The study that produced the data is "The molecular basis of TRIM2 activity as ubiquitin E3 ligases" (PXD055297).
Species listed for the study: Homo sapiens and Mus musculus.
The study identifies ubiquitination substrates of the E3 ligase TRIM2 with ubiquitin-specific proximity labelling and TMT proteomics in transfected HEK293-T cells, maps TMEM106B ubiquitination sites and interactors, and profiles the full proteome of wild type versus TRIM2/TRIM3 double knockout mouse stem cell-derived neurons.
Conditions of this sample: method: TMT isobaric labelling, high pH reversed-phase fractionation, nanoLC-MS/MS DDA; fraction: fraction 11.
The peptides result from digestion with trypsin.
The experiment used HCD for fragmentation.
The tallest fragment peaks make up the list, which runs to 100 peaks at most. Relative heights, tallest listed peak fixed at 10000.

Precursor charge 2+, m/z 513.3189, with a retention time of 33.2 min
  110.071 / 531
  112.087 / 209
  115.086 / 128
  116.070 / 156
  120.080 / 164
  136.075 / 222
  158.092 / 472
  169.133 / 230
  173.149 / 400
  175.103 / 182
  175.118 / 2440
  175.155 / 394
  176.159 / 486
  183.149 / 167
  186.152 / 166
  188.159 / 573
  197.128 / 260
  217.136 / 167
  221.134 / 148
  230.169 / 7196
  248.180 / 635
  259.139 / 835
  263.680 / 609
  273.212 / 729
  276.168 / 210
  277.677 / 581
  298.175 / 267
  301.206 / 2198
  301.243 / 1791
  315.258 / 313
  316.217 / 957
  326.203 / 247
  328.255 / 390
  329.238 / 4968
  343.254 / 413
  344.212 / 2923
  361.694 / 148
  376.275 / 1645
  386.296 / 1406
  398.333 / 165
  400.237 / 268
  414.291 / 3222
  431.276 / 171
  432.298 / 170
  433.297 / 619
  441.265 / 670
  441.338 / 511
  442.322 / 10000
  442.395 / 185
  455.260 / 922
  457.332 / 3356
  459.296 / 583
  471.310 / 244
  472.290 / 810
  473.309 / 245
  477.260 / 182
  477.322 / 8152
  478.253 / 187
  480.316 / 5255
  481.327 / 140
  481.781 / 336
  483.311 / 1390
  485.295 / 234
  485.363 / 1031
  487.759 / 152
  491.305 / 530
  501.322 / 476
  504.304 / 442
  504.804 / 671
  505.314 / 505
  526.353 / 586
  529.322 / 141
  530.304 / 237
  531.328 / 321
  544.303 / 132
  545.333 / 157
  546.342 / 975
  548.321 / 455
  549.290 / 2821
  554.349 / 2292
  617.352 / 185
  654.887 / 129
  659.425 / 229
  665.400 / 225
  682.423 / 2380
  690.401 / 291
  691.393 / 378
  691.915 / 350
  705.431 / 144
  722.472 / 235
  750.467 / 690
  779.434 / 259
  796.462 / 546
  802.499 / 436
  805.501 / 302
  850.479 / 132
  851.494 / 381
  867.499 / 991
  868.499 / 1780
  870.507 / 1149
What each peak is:
imm. R-NH3	112.09
y1-NH3	158.09
y1	175.12
whole tag	230.17
y2-NH3	259.14
y2	276.17
a1	316.22
b1	344.21
b2	441.27
y4-NH3	455.26
y4	472.29
p-NH3++	504.80
a3	526.35
b3	554.35
y6-NH3	665.40
y6	682.42
a5	722.47
b5	750.47
Leading candidate: (tmt)-NPLPVTR (probable, 90%)
Cleavages seen: 5 of 6
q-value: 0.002
Taxon: Mus musculus